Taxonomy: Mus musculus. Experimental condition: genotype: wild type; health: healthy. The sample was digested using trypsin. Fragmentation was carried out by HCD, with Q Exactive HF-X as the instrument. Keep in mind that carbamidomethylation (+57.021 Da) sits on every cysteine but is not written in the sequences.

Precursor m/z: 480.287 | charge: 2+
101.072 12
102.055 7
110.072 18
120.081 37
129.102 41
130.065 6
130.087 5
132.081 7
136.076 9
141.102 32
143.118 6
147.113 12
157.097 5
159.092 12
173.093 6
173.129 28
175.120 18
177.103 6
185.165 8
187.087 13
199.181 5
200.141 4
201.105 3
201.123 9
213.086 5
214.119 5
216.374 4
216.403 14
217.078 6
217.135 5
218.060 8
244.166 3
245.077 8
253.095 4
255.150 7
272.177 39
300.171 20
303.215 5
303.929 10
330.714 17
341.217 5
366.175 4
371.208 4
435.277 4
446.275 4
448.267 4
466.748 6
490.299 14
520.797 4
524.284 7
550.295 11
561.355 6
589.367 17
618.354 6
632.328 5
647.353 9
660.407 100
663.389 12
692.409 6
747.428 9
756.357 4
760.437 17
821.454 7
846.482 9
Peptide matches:
* LWAVTITR	0.99
Chemical formula: C45H74N12O11
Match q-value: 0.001
Precursor neutral mass: 958.559 Da
Peak identities: 175.120 y1+; 490.299 y4+; 589.367 y5+; 660.407 y6+; 846.482 y7+; 300.171 b2+; 371.208 b3+; 272.177 a2+; 159.092 imm W